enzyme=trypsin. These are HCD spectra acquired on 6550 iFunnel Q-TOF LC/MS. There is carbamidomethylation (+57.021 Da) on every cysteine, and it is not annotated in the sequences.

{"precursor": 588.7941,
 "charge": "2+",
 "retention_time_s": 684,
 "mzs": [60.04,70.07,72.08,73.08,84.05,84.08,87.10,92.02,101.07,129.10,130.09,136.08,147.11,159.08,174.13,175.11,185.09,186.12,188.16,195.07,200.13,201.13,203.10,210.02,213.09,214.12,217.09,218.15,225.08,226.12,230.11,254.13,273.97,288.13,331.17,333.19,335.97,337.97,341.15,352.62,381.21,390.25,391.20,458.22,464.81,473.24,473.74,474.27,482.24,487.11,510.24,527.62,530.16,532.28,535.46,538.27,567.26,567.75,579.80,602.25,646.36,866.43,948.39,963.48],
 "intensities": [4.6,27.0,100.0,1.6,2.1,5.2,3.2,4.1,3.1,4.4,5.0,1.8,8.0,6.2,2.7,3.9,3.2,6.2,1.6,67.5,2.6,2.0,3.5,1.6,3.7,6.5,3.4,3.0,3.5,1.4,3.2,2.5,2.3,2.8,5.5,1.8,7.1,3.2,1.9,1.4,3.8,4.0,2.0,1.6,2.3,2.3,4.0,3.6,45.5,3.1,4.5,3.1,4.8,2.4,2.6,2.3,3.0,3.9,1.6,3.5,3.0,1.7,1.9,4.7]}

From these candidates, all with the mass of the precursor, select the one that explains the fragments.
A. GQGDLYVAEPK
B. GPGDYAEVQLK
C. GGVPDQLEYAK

C, GGVPDQLEYAK. Matched b and y ions stand at 1 for A, 1 for B and 7 for C.

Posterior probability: 95%
Marked peaks:
70.07 → immonium P
72.08 → immonium V
84.08 → immonium K-17
129.10 → y1-18
130.09 → y1-17
147.11 → y1
186.12 → a3
201.13 → y2-17
214.12 → b3
218.15 → y2
341.15 → int PDQ
381.21 → y3
473.24 → y8-18^2
473.74 → y8-17^2
482.24 → y8^2
579.80 → parent-18^2
866.43 → y7
963.48 → y8